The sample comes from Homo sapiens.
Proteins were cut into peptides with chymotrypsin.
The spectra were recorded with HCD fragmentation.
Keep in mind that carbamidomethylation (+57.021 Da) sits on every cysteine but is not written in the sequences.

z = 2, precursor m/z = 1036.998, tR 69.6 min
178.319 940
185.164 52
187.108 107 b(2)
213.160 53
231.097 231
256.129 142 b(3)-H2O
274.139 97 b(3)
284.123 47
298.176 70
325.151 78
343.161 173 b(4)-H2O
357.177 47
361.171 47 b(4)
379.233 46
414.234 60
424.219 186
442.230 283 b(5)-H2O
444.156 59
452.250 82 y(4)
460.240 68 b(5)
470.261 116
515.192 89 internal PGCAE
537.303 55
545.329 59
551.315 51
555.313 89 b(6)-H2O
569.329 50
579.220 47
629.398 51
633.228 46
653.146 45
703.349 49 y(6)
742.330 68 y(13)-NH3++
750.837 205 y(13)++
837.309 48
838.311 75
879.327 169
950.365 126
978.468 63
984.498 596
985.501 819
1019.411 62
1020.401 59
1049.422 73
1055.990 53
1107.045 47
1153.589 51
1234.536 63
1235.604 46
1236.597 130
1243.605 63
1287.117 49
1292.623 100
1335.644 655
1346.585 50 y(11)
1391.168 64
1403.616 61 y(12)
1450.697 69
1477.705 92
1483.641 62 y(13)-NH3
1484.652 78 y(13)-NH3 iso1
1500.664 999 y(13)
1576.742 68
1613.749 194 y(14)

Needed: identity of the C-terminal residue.
That is phenylalanine (F).

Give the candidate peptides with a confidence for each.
{"SVSSVLPGCAEPWNHGKTF": "99%"}

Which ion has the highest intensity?
The signal at m/z 1500.664 corresponds to y(13), namely the last 13 residues (PGCAEPWNHGKTF), charge 1+.

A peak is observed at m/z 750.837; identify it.
At m/z 750.837: y(13)++, corresponding to the last 13 residues (PGCAEPWNHGKTF), charge 2+.

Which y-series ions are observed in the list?
y4, y6, y11, y12, y13 and y14.